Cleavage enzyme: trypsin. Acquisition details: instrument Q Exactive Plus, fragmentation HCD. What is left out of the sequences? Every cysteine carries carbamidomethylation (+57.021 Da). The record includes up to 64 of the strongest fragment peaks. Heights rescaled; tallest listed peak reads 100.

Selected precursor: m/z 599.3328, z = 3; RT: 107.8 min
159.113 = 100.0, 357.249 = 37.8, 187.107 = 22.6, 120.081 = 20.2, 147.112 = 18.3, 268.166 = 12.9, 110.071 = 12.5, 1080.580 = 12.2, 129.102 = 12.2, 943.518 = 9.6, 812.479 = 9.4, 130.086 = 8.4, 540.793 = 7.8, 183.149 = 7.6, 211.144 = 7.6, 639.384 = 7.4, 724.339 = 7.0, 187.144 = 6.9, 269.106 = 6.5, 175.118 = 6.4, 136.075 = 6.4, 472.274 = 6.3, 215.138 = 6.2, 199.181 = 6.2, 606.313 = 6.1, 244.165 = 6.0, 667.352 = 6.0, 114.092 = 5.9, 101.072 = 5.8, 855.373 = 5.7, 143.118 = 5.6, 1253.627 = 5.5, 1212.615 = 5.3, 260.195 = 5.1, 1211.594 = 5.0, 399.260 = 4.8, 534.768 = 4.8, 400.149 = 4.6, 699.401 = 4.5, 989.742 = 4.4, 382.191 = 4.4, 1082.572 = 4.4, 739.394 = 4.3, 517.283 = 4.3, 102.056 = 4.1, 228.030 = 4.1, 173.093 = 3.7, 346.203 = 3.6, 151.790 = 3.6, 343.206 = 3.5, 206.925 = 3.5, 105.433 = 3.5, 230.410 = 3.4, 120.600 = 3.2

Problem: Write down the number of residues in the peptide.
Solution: Length: 16 residues.

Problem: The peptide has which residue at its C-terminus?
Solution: Lysine (K)

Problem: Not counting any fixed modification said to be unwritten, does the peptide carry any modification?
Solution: Nope.

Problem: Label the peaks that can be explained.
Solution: 159.11 = a2; 357.25 = y3; 187.11 = b2; 147.11 = y1; 110.07 = immonium H; 1080.58 = y9; 129.10 = y1-H2O; 943.52 = y8; 812.48 = y7; 130.09 = y1-NH3; 540.79 = y9²⁺; 183.15 = int. PL-CO; 211.14 = int. PL; 187.14 = int. TL-CO; 269.11 = int. MH; 472.27 = b5; 215.14 = int. TL; 606.31 = y10²⁺; 101.07 = immonium Q; 260.20 = y2; 399.26 = int. ATLL; 699.40 = y6; 382.19 = int. LMH; 173.09 = int. AT

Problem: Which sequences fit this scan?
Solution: {"SVATLLMHMLQVDPLK": "99%"}

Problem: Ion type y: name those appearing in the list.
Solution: y1, y2, y3, y6, y7, y8, y9 and y10.

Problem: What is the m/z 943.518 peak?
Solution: That peak, m/z 943.518, is y8: the last 8 residues (MLQVDPLK), charge 1+.

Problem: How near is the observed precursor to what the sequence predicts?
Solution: Expected m/z 599.3318; deviation +1.7 ppm.